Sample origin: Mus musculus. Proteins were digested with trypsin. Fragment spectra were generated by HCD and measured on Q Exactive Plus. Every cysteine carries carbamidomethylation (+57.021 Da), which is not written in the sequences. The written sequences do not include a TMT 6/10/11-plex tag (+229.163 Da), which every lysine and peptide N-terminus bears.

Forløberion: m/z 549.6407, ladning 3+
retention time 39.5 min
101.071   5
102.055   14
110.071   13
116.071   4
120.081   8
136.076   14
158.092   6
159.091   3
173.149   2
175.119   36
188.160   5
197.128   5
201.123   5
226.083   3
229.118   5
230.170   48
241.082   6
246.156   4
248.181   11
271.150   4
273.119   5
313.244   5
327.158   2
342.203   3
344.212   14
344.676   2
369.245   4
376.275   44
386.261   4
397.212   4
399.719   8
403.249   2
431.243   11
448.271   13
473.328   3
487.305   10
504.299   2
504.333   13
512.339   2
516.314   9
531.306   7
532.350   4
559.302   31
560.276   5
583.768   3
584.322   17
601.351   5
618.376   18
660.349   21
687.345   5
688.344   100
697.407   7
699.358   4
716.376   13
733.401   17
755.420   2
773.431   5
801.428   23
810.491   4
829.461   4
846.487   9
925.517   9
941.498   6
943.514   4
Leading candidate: NSQEILDNQK (confidence 0.99)
Modified residues: only the fixed ones | Elemental formula: C64[13C]8H121N17[15N]2O24 | Calculated monoisotopic mass: 1645.9041 Da | Precursor error: -2.3 ppm | Intensity explained: 62% | Bond coverage: 9 of 9 | Protein match: Interferon-induced very large GTPase 1 (Gvin1, Q80SU7) | Residues the ladder does not order: none
Peak annotations:
376.275: y1 +K
504.333: y2 +Q
618.376: y3 +N
733.401: y4 +D
846.487: y5 +L
344.212: b1 +N
431.243: b2 +S
559.302: b3 +Q
688.344: b4 +E
801.428: b5 +I
487.305: y2-NH3
601.351: y3-NH3
716.376: y4-NH3
829.461: y5-NH3
403.249: a2
531.306: a3
660.349: a4
773.431: a5
201.123: LD-CO internal
229.118: LD internal
342.203: ILD internal
101.071: immonium Q
102.055: immonium E
230.170: tag ion